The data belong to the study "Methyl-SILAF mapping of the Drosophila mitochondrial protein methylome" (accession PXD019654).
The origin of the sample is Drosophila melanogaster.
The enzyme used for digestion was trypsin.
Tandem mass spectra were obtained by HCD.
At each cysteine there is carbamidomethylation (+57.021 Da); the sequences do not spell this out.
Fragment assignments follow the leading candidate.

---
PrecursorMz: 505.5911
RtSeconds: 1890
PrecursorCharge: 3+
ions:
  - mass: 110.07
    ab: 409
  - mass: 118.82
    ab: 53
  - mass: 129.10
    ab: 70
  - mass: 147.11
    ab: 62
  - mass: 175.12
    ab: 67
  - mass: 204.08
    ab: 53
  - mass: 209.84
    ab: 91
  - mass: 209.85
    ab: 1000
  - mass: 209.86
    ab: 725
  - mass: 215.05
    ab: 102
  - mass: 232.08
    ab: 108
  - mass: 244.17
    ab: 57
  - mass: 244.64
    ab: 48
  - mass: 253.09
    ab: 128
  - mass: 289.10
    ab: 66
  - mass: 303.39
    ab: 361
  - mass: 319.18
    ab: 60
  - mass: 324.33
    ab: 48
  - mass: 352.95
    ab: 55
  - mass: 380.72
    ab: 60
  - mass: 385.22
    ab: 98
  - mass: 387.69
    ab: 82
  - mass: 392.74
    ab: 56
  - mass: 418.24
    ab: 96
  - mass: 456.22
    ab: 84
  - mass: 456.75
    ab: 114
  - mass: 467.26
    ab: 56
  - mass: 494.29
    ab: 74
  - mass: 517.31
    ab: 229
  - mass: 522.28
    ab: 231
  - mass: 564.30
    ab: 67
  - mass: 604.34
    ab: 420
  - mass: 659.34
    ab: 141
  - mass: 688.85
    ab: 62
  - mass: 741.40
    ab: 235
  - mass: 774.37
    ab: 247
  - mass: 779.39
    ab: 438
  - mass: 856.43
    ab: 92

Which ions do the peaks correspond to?
- 175.12: y1
- 319.18: y3
- 418.24: y4
- 517.31: y5
- 604.34: y6
- 741.40: y7
- 856.43: y8
- 385.22: b3
- 522.28: b4
- 659.34: b5
- 774.37: b6
- 387.69: b6 2+
- 456.22: b7 2+
- 494.29: a4
- 110.07: Imm-H

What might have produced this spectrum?
RVEHHDHSVVSGR
Match confidence: 99%

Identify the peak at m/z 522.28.
Ion: b4. m/z: 522.28. Corresponds to the first 4 residues (RVEH), charge 1+.